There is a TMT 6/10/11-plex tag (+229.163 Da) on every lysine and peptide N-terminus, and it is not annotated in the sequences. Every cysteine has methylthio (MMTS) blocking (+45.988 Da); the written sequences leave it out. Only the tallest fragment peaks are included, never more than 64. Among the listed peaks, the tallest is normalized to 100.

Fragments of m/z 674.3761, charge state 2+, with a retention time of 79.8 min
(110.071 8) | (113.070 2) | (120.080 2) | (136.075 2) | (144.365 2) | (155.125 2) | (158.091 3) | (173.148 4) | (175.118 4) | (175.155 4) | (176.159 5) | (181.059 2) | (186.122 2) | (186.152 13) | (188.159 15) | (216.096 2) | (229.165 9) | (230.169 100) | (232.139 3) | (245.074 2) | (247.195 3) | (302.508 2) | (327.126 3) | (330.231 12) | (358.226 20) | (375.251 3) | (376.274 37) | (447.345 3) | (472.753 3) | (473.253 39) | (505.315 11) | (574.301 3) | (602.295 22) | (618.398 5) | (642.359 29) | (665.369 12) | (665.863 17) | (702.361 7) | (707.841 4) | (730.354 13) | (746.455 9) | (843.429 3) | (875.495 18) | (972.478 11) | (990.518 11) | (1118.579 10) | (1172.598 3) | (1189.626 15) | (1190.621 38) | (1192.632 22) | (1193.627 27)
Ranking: {"QDQELEK": "more likely than not", "QDEQLEK": "less likely"}
Marked peaks under the best match: [(230.169, "whole tag"), (330.231, "a1"), (358.226, "b1"), (376.274, "y1"), (473.253, "b2"), (505.315, "y2"), (618.398, "y3"), (665.369, "parent-H2O²⁺"), (665.863, "parent-NH3²⁺"), (702.361, "a4"), (730.354, "b4"), (843.429, "b5"), (875.495, "y5"), (972.478, "b6"), (990.518, "y6")]

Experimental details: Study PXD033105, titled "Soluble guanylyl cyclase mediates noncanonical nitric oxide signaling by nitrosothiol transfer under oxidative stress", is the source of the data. Species in the dataset: Mus musculus and Rattus norvegicus. Protein cleavage by trypsin. Spectra from Q Exactive HF.